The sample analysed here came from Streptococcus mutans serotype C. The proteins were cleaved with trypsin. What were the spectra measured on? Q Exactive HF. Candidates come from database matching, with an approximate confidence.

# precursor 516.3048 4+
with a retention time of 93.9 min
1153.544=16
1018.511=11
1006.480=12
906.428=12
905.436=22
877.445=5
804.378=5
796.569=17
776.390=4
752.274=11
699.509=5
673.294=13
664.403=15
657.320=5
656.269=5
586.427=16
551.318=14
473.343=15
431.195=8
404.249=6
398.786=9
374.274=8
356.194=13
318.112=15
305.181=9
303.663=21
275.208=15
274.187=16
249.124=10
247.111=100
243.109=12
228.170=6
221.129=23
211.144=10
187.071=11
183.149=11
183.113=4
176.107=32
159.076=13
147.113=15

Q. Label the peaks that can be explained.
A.
147.11 y1 +K
275.21 y2 +K
374.27 y3 +V
473.34 y4 +V
586.43 y5 +L
699.51 y6 +L
796.57 y7 +P
398.79 y7^2+
249.12 b2 +FT
1153.54 b9
877.45 b7-H2O
1006.48 b8-H2O
221.13 a2

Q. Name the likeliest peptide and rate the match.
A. FTTFERIEELPLLVVKK
How sure: firm

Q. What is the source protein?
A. Transcriptional repressor NrdR (nrdR, Q8DS88), residues 38 to 54.

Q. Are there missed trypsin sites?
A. 2 skipped, after R6 and K16.

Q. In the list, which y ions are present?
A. y1, y2, y3, y4, y5, y6 and y7.